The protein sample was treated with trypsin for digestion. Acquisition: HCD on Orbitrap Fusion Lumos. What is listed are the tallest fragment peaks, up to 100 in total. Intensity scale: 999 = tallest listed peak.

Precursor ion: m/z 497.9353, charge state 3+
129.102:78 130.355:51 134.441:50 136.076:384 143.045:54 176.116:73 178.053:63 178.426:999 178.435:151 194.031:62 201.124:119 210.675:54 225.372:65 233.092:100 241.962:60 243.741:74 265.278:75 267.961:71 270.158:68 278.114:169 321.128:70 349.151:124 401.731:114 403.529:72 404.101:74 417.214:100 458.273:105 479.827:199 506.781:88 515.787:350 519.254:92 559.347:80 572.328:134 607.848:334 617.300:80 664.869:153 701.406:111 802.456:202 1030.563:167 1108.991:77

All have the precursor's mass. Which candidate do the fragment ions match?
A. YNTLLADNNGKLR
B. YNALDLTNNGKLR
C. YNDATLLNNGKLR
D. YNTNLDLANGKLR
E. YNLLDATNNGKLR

B

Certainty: confident, 99%
Fragment ions: 136.08: Imm-Y, 278.11: b(2), 349.15: b(3), 401.73: y(7)++, 458.27: y(8)++, 506.78: y(9)-H2O++, 515.79: y(9)++, 572.33: y(10)++, 607.85: y(11)++, 664.87: y(12)++, 701.41: y(6), 802.46: y(7), 1030.56: y(9)